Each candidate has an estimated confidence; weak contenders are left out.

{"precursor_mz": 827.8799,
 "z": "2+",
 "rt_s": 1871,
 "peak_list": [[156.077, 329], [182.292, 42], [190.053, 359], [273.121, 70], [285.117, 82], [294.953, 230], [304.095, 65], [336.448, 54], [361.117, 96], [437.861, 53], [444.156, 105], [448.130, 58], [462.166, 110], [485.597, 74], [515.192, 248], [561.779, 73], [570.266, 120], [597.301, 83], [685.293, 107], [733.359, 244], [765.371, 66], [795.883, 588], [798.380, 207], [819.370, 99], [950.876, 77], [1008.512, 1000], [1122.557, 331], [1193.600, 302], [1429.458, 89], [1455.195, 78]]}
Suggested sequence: (+42.01)-M(+15.99)NGTANPLLDREEH
Probability correct: 0.99
Modifications: acetylation on the N-terminus and oxidation on M1
Mass error: +2.2 ppm
Bond coverage: 11 of 13
Protein's organism: Homo sapiens
Order not shown by the fragments: P7-L8, R11-E12
Fragment assignments: 156.08 is y1 | 190.05 is b1 | 273.12 is internal-NGT | 285.12 is y2 | 304.10 is b2 | 361.12 is b3 | 444.16 is b4-H2O | 462.17 is b4 | 515.19 is b5-H2O | 561.78 is y9++ | 570.27 is y4 | 597.30 is y10++ | 685.29 is y5 | 733.36 is y13++ | 795.88 is precursor-CH4SO++ | 798.38 is y6 | 819.37 is precursor-NH3++ | 1008.51 is y8 | 1122.56 is y9 | 1193.60 is y10

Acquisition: The origin of the sample is Homo sapiens. The fragmentation method was HCD.